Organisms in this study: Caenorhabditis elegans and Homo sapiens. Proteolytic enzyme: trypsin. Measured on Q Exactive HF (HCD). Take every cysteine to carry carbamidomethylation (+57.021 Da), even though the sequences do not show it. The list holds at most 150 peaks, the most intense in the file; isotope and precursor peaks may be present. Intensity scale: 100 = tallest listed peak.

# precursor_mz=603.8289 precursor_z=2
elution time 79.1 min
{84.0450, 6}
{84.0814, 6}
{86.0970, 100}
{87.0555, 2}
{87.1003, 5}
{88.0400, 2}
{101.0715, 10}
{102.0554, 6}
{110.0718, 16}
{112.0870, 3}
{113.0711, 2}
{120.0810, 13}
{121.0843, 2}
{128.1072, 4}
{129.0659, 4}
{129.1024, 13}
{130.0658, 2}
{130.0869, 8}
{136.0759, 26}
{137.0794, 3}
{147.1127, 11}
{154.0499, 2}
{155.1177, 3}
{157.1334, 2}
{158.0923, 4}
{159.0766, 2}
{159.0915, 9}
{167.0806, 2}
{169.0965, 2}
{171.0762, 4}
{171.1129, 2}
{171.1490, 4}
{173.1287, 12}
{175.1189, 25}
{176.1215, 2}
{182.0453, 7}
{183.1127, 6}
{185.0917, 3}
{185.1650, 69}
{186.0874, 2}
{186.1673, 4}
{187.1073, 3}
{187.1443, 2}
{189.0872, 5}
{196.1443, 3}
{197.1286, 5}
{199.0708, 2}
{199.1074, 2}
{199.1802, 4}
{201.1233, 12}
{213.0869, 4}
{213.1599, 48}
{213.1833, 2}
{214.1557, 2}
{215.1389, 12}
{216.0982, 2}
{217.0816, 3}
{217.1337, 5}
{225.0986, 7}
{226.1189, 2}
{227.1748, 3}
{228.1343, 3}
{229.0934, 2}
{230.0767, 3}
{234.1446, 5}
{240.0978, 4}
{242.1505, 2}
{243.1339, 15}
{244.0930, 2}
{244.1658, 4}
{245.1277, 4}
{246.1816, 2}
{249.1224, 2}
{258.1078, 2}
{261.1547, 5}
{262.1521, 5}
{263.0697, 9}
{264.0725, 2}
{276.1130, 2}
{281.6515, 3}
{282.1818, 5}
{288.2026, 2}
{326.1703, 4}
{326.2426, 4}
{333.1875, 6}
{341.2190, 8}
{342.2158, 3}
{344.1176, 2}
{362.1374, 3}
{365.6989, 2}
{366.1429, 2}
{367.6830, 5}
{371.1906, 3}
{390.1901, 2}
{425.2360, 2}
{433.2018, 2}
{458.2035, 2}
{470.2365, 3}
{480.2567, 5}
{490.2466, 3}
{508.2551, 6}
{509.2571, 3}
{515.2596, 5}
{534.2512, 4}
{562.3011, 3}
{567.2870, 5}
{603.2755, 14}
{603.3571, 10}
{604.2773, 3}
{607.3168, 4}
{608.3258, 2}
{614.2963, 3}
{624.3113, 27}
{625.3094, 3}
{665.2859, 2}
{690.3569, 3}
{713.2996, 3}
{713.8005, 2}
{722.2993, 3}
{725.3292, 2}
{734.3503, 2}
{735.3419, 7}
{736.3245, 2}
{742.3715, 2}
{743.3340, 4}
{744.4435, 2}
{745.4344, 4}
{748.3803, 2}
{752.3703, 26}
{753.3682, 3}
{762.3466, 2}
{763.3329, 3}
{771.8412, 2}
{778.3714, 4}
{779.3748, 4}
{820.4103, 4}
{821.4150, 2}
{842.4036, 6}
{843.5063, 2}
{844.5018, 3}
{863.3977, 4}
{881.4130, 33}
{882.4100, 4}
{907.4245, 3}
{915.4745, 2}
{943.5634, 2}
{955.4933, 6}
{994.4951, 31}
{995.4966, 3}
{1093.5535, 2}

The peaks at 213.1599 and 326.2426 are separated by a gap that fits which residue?
With a residue mass of 113.0841, leucine or isoleucine (L/I) matches the gap of 113.0827.

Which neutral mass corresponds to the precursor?
That works out to 1205.643 Da: (m/z − 1.00728) × 2.

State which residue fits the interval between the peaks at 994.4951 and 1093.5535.
Delta = 99.0584; match: valine (V) (residue mass 99.0684).

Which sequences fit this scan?
LVIEQGSFASR
Match confidence: 99%

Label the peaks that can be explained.
84.05 [imm E-H2O], 86.10 [imm L/I], 87.10 [imm L/I 13C], 101.07 [imm Q], 102.06 [imm E], 112.09 [imm R-NH3], 120.08 [imm F], 121.08 [imm F 13C], 158.09 [y1-NH3], 159.08 [int. AS], 175.12 [y1], 176.12 [y1 13C], 185.17 [a2], 186.09 [int. QG], 186.17 [a2 13C], 213.16 [b2], 215.14 [int. IE-CO], 240.10 [int. EQ-H2O], 243.13 [int. IE], 245.13 [y2-NH3], 258.11 [int. EQ], 262.15 [y2], 326.24 [b3], 333.19 [y3], 367.68 [y7-H2O^2+], 371.19 [int. IEQ], 480.26 [y4], 567.29 [y5], 624.31 [y6], 625.31 [y6 13C], 734.35 [y7-H2O], 735.34 [y7-NH3], 752.37 [y7], 753.37 [y7 13C], 863.40 [y8-H2O], 881.41 [y8], 882.41 [y8 13C], 994.50 [y9], 995.50 [y9 13C], 1093.55 [y10]
Another precursor seems to contribute: VTVVDNNIIVEGSHGEK, charge 3, m/z 603.98; its peaks: 147.11 [y1], 201.12 [b2], 470.24 [y4], 742.37 [b7], 743.33 [y7], 842.40 [y8]